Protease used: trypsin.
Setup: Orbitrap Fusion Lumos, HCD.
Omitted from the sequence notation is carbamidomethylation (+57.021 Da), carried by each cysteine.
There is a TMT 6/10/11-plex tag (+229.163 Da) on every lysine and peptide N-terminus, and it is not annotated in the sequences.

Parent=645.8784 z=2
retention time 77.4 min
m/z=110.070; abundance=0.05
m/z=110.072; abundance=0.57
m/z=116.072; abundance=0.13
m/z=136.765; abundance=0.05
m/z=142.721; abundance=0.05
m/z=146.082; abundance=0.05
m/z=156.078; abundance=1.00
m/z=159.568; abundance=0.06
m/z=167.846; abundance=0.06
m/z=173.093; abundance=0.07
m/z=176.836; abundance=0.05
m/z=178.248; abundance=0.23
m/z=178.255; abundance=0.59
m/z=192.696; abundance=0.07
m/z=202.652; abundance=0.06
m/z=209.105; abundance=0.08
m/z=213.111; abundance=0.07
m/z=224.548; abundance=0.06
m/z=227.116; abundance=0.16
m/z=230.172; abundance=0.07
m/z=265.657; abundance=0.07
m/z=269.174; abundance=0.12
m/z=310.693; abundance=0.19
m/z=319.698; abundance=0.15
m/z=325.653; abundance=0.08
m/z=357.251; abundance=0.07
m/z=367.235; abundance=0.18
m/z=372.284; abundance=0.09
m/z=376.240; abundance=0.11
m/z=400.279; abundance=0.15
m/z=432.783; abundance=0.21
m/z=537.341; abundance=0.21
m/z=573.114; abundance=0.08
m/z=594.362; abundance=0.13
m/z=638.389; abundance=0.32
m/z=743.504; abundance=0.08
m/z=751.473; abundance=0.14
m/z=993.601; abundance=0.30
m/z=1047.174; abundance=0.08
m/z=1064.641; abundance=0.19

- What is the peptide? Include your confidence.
  - GLHTLLEAAH (prob. 99%)

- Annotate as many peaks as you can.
  156.078 -> y1 | 227.116 -> y2 | 400.279 -> b2 | 537.341 -> b3 | 638.389 -> b4 | 751.473 -> b5 | 376.240 -> b5^2+ | 432.783 -> b6^2+ | 993.601 -> b7 | 1064.641 -> b8 | 209.105 -> y2-H2O | 367.235 -> b5-H2O^2+ | 372.284 -> a2 | 110.072 -> H immonium | 230.172 -> tag ion